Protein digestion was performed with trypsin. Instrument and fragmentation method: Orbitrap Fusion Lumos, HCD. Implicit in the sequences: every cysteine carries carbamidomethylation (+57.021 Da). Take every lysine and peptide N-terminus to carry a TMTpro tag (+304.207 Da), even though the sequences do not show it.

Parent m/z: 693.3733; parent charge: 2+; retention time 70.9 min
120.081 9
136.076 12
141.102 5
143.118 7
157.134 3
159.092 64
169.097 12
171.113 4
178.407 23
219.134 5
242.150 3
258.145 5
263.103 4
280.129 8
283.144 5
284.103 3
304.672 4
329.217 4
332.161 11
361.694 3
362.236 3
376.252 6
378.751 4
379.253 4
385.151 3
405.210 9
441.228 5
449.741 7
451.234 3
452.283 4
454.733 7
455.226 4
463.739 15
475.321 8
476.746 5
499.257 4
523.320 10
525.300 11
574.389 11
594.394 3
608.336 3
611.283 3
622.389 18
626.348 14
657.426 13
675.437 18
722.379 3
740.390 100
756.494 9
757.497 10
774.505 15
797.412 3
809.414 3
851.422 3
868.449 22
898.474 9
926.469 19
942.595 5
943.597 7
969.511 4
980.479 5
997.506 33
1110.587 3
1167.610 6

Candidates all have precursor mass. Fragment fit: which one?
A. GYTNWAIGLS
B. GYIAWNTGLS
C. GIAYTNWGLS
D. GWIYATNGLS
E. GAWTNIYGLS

Candidate A.

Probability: 99%
Interpreted peaks: 219.134 y2; 362.236 b1; 525.300 b2; 626.348 b3; 740.390 b4; 926.469 b5; 997.506 b6; 1110.587 b7; 1167.610 b8; 258.145 y3-H2O; 608.336 b3-H2O; 722.379 b4-H2O; 980.479 b6-NH3; 898.474 a5; 969.511 a6; 143.118 int IG-CO; 171.113 int IG; 242.150 int AIG; 136.076 immonium Y; 159.092 immonium W